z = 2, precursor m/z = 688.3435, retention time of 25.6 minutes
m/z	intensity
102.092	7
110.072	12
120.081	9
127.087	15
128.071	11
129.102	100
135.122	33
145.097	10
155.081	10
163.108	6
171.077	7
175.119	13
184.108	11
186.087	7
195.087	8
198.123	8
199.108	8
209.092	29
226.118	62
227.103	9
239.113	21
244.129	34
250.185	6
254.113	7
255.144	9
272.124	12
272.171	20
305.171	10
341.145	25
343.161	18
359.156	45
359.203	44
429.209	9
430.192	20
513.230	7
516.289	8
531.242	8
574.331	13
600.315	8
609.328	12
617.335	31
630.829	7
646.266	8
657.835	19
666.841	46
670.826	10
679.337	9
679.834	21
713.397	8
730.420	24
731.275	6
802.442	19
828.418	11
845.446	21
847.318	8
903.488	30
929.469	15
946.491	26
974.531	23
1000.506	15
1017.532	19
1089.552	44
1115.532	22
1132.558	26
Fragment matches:
175.12 → y1
272.17 → y2
359.20 → y3
516.29 → y4
617.34 → y5
730.42 → y6
845.45 → y7
946.49 → y8
1017.53 → y9
1132.56 → y10
630.83 → y11 2+
244.13 → b2
359.16 → b3
430.19 → b4
531.24 → b5
646.27 → b6
255.14 → y2-NH3
600.32 → y5-NH3
713.40 → y6-NH3
828.42 → y7-NH3
929.47 → y8-NH3
1000.51 → y9-NH3
1115.53 → y10-NH3
226.12 → b2-H2O
227.10 → b2-NH3
341.15 → b3-H2O
513.23 → b5-H2O
679.34 → precursor-H2O 2+
679.83 → precursor-NH3 2+
Peptide: DKDATDLTR(+0.98)SPR [probable, 90%]
Modifications: citrullination on R9; Bond coverage: 11 of 11; Source protein: Titin (Ttn, A2ASS6); Location: 20027-20038; Species: Mus musculus; Residues the ladder does not order: none

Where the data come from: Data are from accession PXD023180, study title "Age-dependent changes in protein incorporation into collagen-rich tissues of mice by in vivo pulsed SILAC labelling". The sample originates from Mus musculus. Peptides were generated by digestion with trypsin. Peptide fragmentation: HCD.